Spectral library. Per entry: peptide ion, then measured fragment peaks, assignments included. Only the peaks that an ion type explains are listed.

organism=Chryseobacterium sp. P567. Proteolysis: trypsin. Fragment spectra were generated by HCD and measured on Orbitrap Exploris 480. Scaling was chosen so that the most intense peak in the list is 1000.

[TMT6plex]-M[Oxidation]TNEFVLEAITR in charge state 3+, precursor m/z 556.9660
120.081 [1000] [imm F]
175.119 [175] [y1]
215.139 [96] [internal IT]
230.170 [71] [tag ion]
243.134 [113] [internal LE]
259.140 [132] [y2-NH3]
276.167 [83] [y2]
314.171 [89] [internal LEA]
377.206 [69] [b1]
389.251 [104] [y3]
460.288 [440] [y4]
478.253 [49] [b2]
528.298 [55] [b3-CH4SO]
571.318 [57] [y5-H2O]
589.330 [528] [y5]
592.296 [147] [b3]
657.340 [256] [b4-CH4SO]
693.344 [74] [a4]
702.414 [738] [y6]
721.338 [752] [b4]
801.481 [281] [y7]
804.407 [189] [b5-CH4SO]
840.410 [68] [a5]
868.405 [432] [b5]
903.476 [78] [b6-CH4SO]
948.550 [63] [y8]
967.475 [142] [b6]
Assignment confidence: near certain, 99%

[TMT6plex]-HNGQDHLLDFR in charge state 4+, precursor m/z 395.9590
110.071 [1000] [imm H]
120.081 [98] [imm F]
158.092 [58] [y1-NH3]
175.119 [171] [y1]
184.118 [140] [b1^2]
225.098 [84] [internal DH-CO]
230.170 [165] [tag ion]
241.140 [76] [b2^2]
253.093 [43] [internal DH]
269.650 [91] [b3^2]
305.161 [91] [y2-NH3]
322.187 [997] [y2]
339.234 [61] [a1]
367.229 [234] [b1]
382.680 [79] [b5-NH3^2]
391.193 [146] [b5^2]
420.189 [36] [y3-NH3]
437.213 [303] [y3]
451.210 [42] [b6-NH3^2]
459.722 [105] [b6^2]
481.272 [34] [b2]
538.293 [44] [b3]
550.298 [263] [y4]
663.382 [116] [y5]
666.352 [58] [b4]
764.352 [98] [b5-NH3]
781.378 [277] [b5]
Assignment confidence: near certain, 99%

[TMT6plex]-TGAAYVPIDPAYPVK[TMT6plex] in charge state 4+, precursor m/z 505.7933
136.076 [1000] [imm Y]
141.102 [62] [internal PA-CO]
169.097 [166] [internal PA]
169.134 [121] [internal VP-CO]
183.149 [222] [internal PI-CO]
197.128 [35] [internal VP]
211.144 [60] [internal PI]
213.087 [61] [internal DP]
230.170 [93] [tag ion]
284.124 [141] [internal DPA]
286.702 [254] [y3^2]
326.171 [394] [internal PID]
332.160 [66] [internal PAY]
368.234 [37] [y4^2]
376.276 [454] [y1]
388.240 [26] [b2]
423.224 [35] [internal PIDP]
431.281 [34] [a3]
459.276 [190] [b3]
475.344 [274] [y2]
494.261 [125] [internal PIDPA]
502.319 [79] [a4]
530.314 [746] [b4]
572.397 [845] [y3]
657.325 [59] [internal PIDPAY]
665.382 [161] [a5]
693.377 [747] [b5]
735.460 [112] [y4]
764.450 [47] [a6]
792.445 [295] [b6]
806.494 [35] [y5]
903.549 [133] [y6]
1018.576 [49] [y7]
1117.609 [59] [b9]
Assignment confidence: near certain, 99%

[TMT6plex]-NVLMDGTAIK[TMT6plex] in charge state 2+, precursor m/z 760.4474
230.170 [893] [tag ion]
316.218 [130] [a1]
344.213 [768] [b1]
376.276 [791] [y1]
415.286 [395] [a2]
443.281 [817] [b2]
489.359 [292] [y2]
528.371 [67] [a3]
556.365 [701] [b3]
560.396 [227] [y3]
661.445 [110] [y4]
687.405 [279] [b4]
718.465 [1000] [y5]
751.444 [222] [parent-H2O^2]
751.936 [271] [parent-NH3^2]
802.431 [930] [b5]
833.491 [386] [y6]
859.454 [122] [b6]
932.510 [69] [a7]
960.500 [247] [b7]
964.532 [507] [y7]
1013.525 [87] [b8-H2O]
1031.539 [322] [b8]
1077.617 [487] [y8]
1144.623 [247] [b9]
1176.685 [182] [y9]
Assignment confidence: near certain, 99%